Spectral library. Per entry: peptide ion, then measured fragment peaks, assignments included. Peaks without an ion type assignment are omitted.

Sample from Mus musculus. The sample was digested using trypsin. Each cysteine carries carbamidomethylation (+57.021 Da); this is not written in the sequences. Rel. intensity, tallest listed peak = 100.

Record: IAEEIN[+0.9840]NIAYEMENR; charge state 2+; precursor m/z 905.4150
(314.168,19) "b3"
(330.130,18) "int AEE"
(443.213,28) "b4"
(549.239,43) "y4"
(671.316,20) "b6"
(678.292,100) "y5"
(684.311,26) "y11++"
(684.815,28) "y11++ M+1"
(748.848,19) "y12++"
(785.361,27) "b7"
(813.362,16) "y13++"
(813.862,22) "y13++ M+1"
(823.332,29) "y6-H2O"
(841.336,30) "y6"
(848.869,19) "y14++"
(880.432,30) "b8-H2O"
(896.423,41) "p-H2O++"
(912.380,44) "y7"
(952.462,13) "b9-NH3"
(969.473,30) "b9"
(1025.486,13) "y8"
(1139.495,19) "y9"
(1254.536,28) "y10"
(1255.538,32) "y10 M+1"
Reliability: 98%

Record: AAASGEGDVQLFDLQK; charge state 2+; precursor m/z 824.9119
(495.786,19) "y8++"
(503.282,100) "y4"
(641.256,25) "b8-H2O"
(650.352,66) "y5"
(659.262,26) "b8"
(674.849,19) "y12++"
(709.345,25) "y13-H2O++"
(753.879,18) "y14++"
(763.429,23) "y6"
(789.391,29) "y15++"
(815.903,26) "p-H2O++"
(816.402,67) "p-NH3++"
(874.460,27) "y7-NH3"
(990.558,46) "y8"
(1105.599,20) "y9"
Reliability: 99%